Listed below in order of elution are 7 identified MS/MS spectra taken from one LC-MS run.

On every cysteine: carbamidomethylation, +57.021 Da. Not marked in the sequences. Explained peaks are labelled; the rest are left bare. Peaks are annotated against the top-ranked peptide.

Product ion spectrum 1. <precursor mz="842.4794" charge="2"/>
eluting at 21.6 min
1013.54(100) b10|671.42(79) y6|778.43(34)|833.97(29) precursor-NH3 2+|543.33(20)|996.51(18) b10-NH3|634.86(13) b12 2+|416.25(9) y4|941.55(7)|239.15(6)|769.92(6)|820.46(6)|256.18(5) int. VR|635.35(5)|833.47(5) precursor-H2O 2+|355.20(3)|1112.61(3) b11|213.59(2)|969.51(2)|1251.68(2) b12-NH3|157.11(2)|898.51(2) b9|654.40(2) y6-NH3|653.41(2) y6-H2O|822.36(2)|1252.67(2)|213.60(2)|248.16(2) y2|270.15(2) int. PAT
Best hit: RLGAQVTATDVRPATK
Probability correct: 90%
Calculated monoisotopic mass: 1682.9428 Da
Precursor mass error: +0.9 ppm

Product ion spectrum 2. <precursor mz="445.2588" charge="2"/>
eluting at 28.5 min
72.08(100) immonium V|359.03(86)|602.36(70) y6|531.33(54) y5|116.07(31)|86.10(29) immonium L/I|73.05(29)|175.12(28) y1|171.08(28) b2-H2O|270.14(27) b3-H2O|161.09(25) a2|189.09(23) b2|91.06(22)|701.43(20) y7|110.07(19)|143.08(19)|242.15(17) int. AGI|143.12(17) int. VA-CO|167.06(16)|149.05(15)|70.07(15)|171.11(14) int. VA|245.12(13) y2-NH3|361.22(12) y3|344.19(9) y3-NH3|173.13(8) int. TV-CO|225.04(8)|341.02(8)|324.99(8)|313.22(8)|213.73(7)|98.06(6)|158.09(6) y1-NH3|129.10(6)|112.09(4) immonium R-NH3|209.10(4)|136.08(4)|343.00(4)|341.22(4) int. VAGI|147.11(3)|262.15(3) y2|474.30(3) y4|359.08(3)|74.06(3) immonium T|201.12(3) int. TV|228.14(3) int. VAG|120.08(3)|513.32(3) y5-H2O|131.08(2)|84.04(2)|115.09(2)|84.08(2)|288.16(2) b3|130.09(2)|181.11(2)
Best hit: STVAGIVSR
Probability correct: 99%
Calculated monoisotopic mass: 888.5029 Da
Precursor mass error: +0.2 ppm

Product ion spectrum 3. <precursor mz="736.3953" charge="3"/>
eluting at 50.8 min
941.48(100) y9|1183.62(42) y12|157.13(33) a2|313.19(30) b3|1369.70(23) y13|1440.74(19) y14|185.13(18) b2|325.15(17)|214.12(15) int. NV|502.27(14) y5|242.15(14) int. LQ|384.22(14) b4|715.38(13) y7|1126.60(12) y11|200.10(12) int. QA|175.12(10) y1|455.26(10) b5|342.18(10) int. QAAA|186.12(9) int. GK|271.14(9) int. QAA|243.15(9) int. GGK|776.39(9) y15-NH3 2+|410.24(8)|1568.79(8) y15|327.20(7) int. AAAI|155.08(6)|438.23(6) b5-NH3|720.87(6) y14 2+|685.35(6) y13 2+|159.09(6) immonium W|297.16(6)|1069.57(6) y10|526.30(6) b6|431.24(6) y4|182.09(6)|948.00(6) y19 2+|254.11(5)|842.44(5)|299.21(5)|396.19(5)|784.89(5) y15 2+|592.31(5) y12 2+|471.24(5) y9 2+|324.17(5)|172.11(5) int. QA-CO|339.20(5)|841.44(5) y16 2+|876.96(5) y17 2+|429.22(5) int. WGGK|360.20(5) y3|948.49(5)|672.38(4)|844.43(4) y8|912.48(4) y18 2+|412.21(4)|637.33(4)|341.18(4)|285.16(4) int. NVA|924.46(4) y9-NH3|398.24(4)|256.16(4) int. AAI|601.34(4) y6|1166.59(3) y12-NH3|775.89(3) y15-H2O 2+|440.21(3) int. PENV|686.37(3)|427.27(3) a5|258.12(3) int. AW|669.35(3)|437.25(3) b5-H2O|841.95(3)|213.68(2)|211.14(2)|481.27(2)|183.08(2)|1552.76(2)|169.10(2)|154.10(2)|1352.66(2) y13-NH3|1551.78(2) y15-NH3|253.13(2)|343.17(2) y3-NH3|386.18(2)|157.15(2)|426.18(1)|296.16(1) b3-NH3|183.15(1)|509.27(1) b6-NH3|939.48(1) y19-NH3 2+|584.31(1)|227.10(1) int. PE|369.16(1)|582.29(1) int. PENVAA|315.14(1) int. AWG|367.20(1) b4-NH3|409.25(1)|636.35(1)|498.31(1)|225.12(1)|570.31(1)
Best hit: ALQAAAIQAWGGKPENVAAGQR
Probability correct: 99%
Calculated monoisotopic mass: 2206.1607 Da
Precursor mass error: +1.5 ppm
Protein match: Probable fructose-bisphosphate aldolase class 1 (SAMN04488557_0846, A0A1I7MZJ4)

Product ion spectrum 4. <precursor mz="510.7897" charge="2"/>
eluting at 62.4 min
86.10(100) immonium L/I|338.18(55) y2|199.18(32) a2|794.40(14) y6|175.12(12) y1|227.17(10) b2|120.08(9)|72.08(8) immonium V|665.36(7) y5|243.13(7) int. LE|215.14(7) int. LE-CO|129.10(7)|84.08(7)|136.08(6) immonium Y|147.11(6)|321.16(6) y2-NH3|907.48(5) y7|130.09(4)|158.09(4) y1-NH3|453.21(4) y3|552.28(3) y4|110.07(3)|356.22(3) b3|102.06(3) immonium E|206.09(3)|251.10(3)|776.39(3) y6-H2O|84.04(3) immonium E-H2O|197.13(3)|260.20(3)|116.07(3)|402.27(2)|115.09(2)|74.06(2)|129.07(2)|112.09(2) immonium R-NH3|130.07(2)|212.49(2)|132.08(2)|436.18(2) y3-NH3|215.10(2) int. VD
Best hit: ILELVDYR
Probability correct: 99%
Calculated monoisotopic mass: 1019.5651 Da
Precursor mass error: -0.3 ppm
Protein match: Acetoacetate decarboxylase (adc, N0B5W6)

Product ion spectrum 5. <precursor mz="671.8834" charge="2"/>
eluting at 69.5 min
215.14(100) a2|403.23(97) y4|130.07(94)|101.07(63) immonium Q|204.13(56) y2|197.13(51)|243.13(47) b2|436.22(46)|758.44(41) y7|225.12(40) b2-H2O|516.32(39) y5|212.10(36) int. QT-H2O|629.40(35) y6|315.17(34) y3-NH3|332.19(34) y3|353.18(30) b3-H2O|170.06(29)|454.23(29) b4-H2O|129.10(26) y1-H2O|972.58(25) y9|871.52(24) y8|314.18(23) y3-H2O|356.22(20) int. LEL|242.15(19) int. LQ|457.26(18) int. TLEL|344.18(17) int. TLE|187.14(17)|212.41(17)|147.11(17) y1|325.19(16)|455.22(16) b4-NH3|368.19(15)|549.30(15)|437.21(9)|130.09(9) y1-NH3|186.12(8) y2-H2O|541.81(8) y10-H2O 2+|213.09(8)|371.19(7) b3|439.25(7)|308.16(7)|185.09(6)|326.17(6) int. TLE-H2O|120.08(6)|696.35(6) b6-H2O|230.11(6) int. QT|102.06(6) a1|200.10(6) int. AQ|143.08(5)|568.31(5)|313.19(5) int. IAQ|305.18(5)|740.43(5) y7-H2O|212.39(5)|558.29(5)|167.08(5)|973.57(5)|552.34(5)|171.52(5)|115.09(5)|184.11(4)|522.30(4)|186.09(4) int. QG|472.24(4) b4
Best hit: ELQTLELIAQGK
Probability correct: 99%
Calculated monoisotopic mass: 1341.7504 Da
Precursor mass error: +1.4 ppm
Protein match: DNA-binding response regulator, NarL/FixJ family, contains REC and HTH domains (SAMN04488557_2190, A0A1I7NHB8)

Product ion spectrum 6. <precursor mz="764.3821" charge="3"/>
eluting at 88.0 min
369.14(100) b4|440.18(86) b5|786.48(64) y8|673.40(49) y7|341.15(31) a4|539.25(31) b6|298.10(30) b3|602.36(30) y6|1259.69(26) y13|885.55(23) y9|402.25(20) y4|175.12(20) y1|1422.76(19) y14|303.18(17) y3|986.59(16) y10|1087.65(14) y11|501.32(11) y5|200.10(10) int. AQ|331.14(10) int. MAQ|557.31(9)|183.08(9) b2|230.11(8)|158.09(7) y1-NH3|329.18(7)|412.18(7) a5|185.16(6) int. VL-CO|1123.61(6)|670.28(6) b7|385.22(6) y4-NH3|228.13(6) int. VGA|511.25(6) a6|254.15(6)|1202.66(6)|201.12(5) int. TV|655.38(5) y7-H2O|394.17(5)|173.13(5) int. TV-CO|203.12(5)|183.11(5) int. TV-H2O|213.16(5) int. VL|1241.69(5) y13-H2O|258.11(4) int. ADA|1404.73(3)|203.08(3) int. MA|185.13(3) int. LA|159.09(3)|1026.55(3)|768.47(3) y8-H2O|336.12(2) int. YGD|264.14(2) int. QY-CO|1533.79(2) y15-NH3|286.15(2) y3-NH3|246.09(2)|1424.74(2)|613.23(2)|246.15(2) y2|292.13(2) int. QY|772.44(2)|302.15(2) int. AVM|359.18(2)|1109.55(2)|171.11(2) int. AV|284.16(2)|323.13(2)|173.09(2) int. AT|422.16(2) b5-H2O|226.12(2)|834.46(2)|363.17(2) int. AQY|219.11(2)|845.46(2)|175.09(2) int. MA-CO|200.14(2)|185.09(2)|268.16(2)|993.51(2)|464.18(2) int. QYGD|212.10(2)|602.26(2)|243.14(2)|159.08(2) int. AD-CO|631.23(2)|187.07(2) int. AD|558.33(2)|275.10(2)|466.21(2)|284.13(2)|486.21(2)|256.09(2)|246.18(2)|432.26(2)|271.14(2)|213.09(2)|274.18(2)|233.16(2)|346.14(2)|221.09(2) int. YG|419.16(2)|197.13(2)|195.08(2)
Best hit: [-17.0265]-QADAAVMAQYGDTTVLATVVGAR
Probability correct: 99%
Calculated monoisotopic mass: 2290.1263 Da
Precursor mass error: -0.8 ppm

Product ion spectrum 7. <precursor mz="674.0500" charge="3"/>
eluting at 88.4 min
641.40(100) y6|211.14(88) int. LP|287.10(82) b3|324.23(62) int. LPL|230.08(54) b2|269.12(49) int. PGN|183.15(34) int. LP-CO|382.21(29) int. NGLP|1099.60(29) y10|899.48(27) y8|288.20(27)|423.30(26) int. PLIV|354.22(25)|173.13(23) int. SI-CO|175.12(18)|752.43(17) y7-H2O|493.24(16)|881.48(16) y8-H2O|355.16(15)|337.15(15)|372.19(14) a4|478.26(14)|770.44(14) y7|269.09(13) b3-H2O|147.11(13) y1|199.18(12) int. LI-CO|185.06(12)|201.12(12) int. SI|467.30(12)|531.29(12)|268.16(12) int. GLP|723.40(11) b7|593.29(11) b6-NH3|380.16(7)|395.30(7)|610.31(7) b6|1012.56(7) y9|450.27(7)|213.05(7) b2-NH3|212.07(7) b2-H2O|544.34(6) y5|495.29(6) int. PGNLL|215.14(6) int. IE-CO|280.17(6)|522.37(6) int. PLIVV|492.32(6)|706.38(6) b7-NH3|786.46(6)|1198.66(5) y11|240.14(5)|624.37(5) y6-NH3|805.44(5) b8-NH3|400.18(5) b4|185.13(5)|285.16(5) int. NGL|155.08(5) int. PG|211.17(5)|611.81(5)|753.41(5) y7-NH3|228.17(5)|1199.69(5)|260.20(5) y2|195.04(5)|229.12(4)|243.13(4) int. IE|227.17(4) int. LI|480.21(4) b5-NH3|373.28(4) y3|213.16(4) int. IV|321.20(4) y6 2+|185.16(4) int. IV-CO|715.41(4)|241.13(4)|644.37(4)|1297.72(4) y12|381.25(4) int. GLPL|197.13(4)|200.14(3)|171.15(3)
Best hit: DNGLPLIVVSIEEPGNLLK
Probability correct: 99%
Calculated monoisotopic mass: 2019.1252 Da
Precursor mass error: +1.5 ppm
Protein match: Uridylate kinase (pyrH, N0B1X8)

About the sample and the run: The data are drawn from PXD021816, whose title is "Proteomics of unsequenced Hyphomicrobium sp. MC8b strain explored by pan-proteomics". Organism: Hyphomicrobium sp. MC8b. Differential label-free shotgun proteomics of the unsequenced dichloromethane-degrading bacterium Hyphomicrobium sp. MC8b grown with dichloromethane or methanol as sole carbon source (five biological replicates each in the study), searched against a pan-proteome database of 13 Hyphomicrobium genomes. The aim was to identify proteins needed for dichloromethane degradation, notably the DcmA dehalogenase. Conditions of this sample: strain: MC8b; material: cells; medium: mineral minimal medium; time: exponential phase; genome: PRJEB40967. Proteins were subjected to digestion with trypsin. Measurements were performed with Q Exactive HF as the instrument.